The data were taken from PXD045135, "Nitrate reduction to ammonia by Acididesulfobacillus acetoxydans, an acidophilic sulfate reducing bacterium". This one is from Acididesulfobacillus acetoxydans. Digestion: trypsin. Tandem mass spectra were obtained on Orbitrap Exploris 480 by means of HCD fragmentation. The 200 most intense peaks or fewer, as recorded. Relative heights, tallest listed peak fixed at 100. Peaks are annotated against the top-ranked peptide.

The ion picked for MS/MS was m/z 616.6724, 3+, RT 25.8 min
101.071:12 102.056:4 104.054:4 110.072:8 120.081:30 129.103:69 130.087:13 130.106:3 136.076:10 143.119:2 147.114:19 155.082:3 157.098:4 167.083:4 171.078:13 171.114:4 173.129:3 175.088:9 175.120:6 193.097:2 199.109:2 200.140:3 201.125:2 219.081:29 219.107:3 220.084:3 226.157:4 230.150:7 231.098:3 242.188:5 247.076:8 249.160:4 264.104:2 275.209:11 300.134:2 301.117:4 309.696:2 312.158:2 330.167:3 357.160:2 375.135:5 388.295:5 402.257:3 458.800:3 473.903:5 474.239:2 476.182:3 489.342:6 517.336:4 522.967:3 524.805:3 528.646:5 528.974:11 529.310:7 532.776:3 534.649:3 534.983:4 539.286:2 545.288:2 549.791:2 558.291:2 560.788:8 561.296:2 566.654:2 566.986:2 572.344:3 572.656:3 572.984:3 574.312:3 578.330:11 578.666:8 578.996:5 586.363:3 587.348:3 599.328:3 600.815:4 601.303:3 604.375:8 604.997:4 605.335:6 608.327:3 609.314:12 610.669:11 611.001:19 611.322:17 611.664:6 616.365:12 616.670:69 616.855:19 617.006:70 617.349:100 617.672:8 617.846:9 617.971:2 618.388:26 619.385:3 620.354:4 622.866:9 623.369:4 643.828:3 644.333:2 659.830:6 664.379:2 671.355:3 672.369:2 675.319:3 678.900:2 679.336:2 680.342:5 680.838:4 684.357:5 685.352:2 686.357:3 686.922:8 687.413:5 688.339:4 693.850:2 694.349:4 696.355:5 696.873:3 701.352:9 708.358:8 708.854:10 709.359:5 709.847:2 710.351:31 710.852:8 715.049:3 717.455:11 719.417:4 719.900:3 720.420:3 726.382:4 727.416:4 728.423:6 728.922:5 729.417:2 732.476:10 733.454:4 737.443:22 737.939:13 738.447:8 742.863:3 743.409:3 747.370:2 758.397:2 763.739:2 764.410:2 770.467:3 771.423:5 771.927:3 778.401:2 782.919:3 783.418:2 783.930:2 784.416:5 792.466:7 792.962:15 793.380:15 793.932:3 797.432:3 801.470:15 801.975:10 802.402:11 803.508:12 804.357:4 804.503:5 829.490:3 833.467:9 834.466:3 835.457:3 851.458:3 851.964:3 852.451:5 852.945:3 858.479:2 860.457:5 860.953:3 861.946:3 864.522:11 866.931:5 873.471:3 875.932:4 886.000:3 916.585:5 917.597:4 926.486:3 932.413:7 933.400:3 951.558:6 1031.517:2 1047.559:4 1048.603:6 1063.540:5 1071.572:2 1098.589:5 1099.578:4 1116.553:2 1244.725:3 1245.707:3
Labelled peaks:
imm(Q) 101.071
imm(E) 102.056
imm(M) 104.054
y1-H2O 129.103
y1-NH3 130.087
y1-H2O M+1 130.106
y1 147.114
a2 219.081
a2 M+1 220.084
b2 247.076
y2 275.209
internal DLT-H2O 312.158
internal DLT 330.167
b3 375.135
y7 2+ 402.257
y8 2+ 458.800
b4 476.182
y4 489.342
y14 3+ 534.649
y14 3+ M+1 534.983
y15 3+ 578.330
y15 3+ M+1 578.666
y15 3+ M+2 578.996
y5-H2O 586.363
y10 2+ 587.348
y5 604.375
p-H2O 3+ 610.669
p-NH3 3+ 611.001
p 3+ 616.670
p 3+ M+1 617.006
y11 2+ 622.866
y11 2+ M+1 623.369
b6 675.319
b12 2+ 680.342
b12 2+ M+1 680.838
y12 2+ 686.922
y13-H2O 2+ 728.423
y13-H2O 2+ M+1 728.922
y6 732.476
y13 2+ 737.443
y13 2+ M+1 737.939
y13 2+ M+2 738.447
b14-H2O 2+ 778.401
y14-H2O 2+ 792.466
y14-NH3 2+ 792.962
y14 2+ 801.470
y14 2+ M+1 801.975
y7 803.508
b7 804.357
b15 2+ 851.458
b15 2+ M+1 851.964
y15-NH3 2+ 858.479
y8 916.585
b8 932.413
b10 1116.553
y11 1244.725
Peptide: DMQTKAEQLAKDLTKK
Assignment confidence: secure
Formula: C78H138N22O27S
Theoretical neutral mass: 1846.9822 Da
Error: +7.1 ppm
Matched intensity: 42%
Backbone bonds with an ion: 14 of 15
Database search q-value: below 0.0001
Source protein: Bacterial extracellular solute-binding protein (DEACI_0577, A0A8S0XBP5)
Location: 409-424
Species: Acididesulfobacillus acetoxydans
Residues whose order the peaks leave open: L13-T14